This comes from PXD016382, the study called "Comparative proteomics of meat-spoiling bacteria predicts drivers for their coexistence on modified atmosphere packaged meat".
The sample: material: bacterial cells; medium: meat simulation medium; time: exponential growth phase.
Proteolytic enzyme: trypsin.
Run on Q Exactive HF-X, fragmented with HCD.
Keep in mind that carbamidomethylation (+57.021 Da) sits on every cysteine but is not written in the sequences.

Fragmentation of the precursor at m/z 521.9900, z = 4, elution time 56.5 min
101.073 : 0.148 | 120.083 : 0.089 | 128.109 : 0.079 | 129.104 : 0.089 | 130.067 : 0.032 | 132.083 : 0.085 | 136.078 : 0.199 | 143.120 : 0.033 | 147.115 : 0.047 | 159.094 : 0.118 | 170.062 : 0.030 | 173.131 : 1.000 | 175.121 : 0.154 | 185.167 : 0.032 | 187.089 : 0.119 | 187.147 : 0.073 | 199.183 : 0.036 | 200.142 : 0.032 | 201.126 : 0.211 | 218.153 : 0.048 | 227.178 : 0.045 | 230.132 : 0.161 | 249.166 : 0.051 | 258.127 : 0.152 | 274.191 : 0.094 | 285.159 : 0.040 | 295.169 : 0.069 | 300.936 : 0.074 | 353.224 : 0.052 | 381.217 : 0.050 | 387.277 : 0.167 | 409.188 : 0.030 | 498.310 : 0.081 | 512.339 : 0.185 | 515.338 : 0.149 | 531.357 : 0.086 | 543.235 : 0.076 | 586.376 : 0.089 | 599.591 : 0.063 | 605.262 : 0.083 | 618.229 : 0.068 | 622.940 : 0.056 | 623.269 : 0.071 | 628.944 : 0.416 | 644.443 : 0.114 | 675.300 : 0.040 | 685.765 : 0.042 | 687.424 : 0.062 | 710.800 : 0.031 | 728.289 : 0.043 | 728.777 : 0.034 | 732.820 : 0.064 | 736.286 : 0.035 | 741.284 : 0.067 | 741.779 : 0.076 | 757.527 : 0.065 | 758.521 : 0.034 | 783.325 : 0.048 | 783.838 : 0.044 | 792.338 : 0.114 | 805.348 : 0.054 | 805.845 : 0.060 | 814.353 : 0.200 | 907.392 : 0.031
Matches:
#1 TVAWYDNEMSYTAQLVR with a calcium ion in place of two protons (+37.947 Da) (unlocalised) (confidence 0.90)
Measured neutral mass: 2083.931 Da
Identified fragments: 175.121 = y1+; 274.191 = y2+; 387.277 = y3+; 515.338 = y4+; 586.376 = y5+; 687.424 = y6+; 675.300 = y11++; 732.820 = y12++; 814.353 = y13++; 907.392 = y14++; 201.126 = b2+; 498.310 = y4-NH3+; 805.348 = y13-H2O++; 805.845 = y13-NH3++; 173.131 = a2+; 230.132 = AW-CO internal; 258.127 = AW internal; 101.073 = Imm-Q; 136.078 = Imm-Y; 159.094 = Imm-W